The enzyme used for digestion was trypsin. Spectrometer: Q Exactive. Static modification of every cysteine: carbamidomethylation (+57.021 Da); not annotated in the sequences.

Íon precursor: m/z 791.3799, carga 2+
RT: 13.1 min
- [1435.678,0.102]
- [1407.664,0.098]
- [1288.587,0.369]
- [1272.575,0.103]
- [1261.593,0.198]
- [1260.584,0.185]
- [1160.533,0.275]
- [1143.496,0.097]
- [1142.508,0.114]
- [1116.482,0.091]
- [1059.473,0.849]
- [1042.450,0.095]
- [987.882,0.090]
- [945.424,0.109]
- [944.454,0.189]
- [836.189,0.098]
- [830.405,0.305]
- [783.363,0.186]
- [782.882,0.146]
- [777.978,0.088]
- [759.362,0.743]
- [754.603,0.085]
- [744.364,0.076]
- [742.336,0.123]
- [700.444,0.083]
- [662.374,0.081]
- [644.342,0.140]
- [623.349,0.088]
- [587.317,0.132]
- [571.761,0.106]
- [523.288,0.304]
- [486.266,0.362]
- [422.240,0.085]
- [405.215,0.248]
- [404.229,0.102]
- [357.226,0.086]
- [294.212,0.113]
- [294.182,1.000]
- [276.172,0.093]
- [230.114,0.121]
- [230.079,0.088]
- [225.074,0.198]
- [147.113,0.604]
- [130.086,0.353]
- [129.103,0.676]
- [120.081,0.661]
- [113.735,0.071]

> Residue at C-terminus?
Lysine (K).

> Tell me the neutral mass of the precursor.
1580.745 Da, from (m/z − 1.00728) × 2.

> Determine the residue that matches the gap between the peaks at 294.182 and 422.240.
The interval measures 128.058 and matches glutamine (Q), residue mass 128.059.

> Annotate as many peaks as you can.
imm. F = 120.081 | y1-18 = 129.103 | y1-17 = 130.086 | y1 = 147.113 | int ND = 230.079 | int TQ = 230.114 | y2-18 = 276.172 | y2 = 294.182 | b3 = 357.226 | y3-18 = 404.229 | y3-17 = 405.215 | y3 = 422.240 | b4 = 486.266 | y4 = 523.288 | b11-18^2 = 571.761 | b5 = 587.317 | b6 = 644.342 | b7-17 = 742.336 | b7 = 759.362 | b8 = 830.405 | b9 = 944.454 | b10-17 = 1042.450 | b10 = 1059.473 | b11-18 = 1142.508 | b11-17 = 1143.496 | b11 = 1160.533 | a12 = 1260.584 | a12 M+1 = 1261.593 | b12 = 1288.587 | y13-18 = 1407.664

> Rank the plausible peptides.
RSLETGDANDTQFK
Reliability: confident
Competing matches: none in contention

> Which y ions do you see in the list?
y1, y2, y3 and y4.